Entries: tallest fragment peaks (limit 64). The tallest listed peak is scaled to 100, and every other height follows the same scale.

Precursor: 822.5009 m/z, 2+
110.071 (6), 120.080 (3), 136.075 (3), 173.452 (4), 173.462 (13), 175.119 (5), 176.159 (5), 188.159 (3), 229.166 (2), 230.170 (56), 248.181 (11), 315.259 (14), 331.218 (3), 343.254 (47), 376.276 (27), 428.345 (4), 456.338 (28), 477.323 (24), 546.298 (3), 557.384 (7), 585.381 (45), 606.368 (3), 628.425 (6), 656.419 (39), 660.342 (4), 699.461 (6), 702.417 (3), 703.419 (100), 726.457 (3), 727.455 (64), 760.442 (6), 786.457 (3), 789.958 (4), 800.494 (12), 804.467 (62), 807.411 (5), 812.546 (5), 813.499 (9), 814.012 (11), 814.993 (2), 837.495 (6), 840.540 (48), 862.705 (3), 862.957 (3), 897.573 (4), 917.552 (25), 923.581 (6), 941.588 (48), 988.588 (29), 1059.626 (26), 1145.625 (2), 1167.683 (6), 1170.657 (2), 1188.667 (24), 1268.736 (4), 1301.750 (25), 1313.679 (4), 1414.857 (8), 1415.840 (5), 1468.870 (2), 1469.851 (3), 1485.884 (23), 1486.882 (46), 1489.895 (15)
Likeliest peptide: [+229.1629]-LLEAAITPETK[+229.1629]
Certainty: 99%
Runners-up: none found
Modifications: a TMT 6/10/11-plex tag on the N-terminus and a TMT 6/10/11-plex tag on K11
Calculated mass: 1642.9911 Da
Precursor mass error: -2.4 ppm
Backbone bonds with an ion: 10 of 10
Protein's organism: Homo sapiens
Neutral mass: 1642.987 Da
Residues the ladder does not order: none
What each peak is:
110.071 6 ?
120.080 3 ?
136.075 3 ?
173.452 4 ?
173.462 13 ?
175.119 5 ?
176.159 5 ?
188.159 3 ?
229.166 2 ?
230.170 56 intact tag
248.181 11 ?
315.259 14 a1
331.218 3 ?
343.254 47 b1
376.276 27 y1
428.345 4 a2
456.338 28 b2
477.323 24 y2
546.298 3 ?
557.384 7 a3
585.381 45 b3
606.368 3 y3
628.425 6 a4
656.419 39 b4
660.342 4 ?
699.461 6 a5
702.417 3 ?
703.419 100 y4
726.457 3 ?
727.455 64 b5
760.442 6 ?
786.457 3 y5-18
789.958 4 ?
800.494 12 ?
804.467 62 y5
807.411 5 ?
812.546 5 a6
813.499 9 precursor-18^2
814.012 11 ?
814.993 2 ?
837.495 6 ?
840.540 48 b6
862.705 3 ?
862.957 3 ?
897.573 4 ?
917.552 25 y6
923.581 6 b7-18
941.588 48 b7
988.588 29 y7
1059.626 26 y8
1145.625 2 ?
1167.683 6 b9
1170.657 2 y9-18
1188.667 24 y9
1268.736 4 b10
1301.750 25 y10
1313.679 4 ?
1414.857 8 ?
1415.840 5 ?
1468.870 2 ?
1469.851 3 ?
1485.884 23 ?
1486.882 46 ?
1489.895 15 ?

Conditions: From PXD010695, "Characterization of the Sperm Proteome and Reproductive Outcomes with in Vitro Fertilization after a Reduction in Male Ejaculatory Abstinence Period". Organism of origin: Homo sapiens. Conditions of this sample: material: sperm from semen; clinical group: normal. Proteins were subjected to digestion with trypsin. MS2 spectra: HCD, acquired on Orbitrap Fusion.